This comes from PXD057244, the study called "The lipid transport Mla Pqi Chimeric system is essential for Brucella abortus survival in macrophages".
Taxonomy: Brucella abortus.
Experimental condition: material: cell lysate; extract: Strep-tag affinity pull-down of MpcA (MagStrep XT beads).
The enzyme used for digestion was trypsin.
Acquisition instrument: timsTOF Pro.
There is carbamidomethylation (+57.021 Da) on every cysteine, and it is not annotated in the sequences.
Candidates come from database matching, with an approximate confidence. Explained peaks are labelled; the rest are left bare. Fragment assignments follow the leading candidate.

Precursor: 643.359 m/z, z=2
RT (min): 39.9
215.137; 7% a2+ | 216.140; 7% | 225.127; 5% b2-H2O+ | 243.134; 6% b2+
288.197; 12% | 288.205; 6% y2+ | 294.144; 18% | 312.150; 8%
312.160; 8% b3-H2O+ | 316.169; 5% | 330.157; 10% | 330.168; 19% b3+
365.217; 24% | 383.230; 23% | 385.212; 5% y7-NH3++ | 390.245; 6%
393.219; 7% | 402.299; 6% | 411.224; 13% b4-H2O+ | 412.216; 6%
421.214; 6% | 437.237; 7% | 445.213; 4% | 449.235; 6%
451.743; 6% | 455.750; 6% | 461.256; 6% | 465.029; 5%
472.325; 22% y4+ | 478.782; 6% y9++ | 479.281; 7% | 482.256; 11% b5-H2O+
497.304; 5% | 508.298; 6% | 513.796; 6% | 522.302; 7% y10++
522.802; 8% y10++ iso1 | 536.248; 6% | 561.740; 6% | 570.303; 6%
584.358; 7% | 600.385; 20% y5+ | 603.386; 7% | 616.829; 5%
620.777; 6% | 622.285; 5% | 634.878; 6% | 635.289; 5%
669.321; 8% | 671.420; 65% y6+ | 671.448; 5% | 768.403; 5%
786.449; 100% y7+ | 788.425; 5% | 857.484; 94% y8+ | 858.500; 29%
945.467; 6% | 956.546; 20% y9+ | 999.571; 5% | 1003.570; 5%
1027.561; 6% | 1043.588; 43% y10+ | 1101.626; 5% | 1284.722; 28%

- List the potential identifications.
  ELSVADAQALIR (prob. 99%)

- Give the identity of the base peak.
  Peak at m/z 786.449, assigned y7+: the last 7 residues (DAQALIR), charge 1+.

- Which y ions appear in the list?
  y2, y4, y5, y6, y7, y8, y9 and y10.

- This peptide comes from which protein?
  Acetylglutamate kinase (argB, Q576T8), residues 232 to 243.